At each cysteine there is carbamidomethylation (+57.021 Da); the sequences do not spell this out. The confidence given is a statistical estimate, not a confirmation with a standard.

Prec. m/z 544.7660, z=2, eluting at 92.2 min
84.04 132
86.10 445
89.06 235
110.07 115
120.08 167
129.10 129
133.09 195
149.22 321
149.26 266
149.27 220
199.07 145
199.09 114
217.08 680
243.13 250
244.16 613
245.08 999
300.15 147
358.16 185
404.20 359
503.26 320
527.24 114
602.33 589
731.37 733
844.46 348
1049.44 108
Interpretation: DELEVVCPK - high, 99%
Modified residues: only the fixed ones
Monoisotopic mass: 1087.5220 Da
Cleavages seen: 6 of 8
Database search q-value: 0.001
Protein's organism: Methanococcus maripaludis
Measured neutral mass: 1087.517 Da
Assignments: 84.04 is imm. E-H2O | 86.10 is imm. L/I | 129.10 is y1-H2O | 217.08 is a2 | 243.13 is int. EL | 244.16 is y2 | 245.08 is b2 | 358.16 is b3 | 404.20 is y3 | 503.26 is y4 | 602.33 is y5 | 731.37 is y6 | 844.46 is y7

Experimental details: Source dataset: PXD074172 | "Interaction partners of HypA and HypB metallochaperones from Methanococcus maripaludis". Source species: Methanococcus maripaludis. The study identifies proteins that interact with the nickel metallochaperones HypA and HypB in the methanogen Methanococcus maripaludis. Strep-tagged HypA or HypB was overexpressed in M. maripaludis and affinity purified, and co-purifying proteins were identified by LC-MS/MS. The sample: material: Strep-Tactin affinity-purified protein complexes. The enzyme used for digestion was trypsin. Instrument: Orbitrap Fusion Lumos.